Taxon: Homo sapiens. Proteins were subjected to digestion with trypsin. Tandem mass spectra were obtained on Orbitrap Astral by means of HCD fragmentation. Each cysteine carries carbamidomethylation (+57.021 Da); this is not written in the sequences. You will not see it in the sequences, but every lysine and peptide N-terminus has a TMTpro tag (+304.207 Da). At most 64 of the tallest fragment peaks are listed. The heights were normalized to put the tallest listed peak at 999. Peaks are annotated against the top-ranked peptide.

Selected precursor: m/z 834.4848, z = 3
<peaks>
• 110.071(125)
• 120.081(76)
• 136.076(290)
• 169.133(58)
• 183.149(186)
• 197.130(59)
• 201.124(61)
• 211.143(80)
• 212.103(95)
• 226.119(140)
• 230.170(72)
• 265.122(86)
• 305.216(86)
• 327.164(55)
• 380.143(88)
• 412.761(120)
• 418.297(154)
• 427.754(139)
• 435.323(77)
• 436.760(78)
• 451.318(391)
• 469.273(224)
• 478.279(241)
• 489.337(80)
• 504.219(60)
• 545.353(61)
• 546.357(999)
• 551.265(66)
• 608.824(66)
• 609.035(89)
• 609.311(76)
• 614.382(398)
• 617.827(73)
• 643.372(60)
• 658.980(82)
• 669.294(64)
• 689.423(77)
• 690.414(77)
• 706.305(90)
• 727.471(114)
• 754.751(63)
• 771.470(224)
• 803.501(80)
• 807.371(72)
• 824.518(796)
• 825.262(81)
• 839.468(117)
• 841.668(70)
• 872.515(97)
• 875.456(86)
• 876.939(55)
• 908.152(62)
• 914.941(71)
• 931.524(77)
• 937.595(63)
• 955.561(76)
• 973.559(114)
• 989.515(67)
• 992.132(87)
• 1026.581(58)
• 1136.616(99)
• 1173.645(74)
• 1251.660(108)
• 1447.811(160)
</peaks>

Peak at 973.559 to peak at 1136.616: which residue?
Delta = 163.057; match: tyrosine (Y) (residue mass 163.063).

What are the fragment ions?
y1 at 451.318 | y2 at 614.382 | y3 at 727.471 | y4 at 824.518 | y4 2+ at 412.761 | y5 at 937.595 | b1 at 418.297 | b2 at 546.357 | b4 at 771.470 | b5 at 872.515 | b6 at 973.559 | b7 at 1136.616 | b8 at 1251.660 | b6-H2O at 955.561 | int LP-CO at 183.149 | int TV at 201.124 | int LP at 211.143 | int QP at 226.119 | int PQT at 327.164 | int TYD at 380.143 | int PQTTYD at 706.305 | immonium Y at 136.076 | whole tag at 305.216

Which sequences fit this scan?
{"LQPQTTYDITVLPIYK": "99%"}

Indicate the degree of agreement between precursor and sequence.
Theory gives m/z 834.4885; the error is then -4.5 ppm.

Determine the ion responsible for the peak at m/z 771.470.
Peak at m/z 771.470, assigned b4: the first 4 residues (LQPQ), charge 1+.